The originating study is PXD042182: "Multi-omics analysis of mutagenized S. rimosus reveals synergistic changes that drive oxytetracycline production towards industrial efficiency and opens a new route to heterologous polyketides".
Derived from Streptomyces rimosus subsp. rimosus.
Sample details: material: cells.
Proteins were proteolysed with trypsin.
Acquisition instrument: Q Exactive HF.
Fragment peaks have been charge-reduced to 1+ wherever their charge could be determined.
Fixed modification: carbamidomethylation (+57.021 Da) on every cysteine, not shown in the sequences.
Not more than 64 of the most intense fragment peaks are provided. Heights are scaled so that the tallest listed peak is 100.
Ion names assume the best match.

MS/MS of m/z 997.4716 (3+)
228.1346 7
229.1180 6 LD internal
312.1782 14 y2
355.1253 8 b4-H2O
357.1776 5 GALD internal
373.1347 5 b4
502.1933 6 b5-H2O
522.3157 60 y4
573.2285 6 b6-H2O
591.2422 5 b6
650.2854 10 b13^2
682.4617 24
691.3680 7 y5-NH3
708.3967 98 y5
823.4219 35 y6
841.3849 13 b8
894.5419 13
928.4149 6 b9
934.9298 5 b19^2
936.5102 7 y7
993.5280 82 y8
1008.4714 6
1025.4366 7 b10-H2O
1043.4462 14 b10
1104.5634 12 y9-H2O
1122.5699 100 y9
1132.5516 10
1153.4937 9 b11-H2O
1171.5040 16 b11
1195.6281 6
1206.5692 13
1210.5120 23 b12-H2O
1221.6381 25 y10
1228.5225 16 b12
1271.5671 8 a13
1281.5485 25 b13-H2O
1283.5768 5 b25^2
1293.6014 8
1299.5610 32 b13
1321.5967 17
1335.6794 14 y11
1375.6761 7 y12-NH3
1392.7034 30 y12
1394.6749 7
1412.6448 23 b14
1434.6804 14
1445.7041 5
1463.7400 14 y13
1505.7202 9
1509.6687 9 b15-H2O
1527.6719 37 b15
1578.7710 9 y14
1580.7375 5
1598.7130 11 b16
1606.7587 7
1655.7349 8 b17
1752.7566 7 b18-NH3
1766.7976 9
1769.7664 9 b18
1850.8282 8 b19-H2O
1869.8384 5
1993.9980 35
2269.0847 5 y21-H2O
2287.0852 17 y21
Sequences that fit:
  EGADFALHSDQGALDAGNVEGLDWPIHR (confident)
Precursor error: -0.8 ppm | Matched intensity: 82% | Organism: Streptomyces rimosus | Observed mass: 2989.393 Da | Order not fixed by the main ion series: E1-D4, F5-A6, H27-R28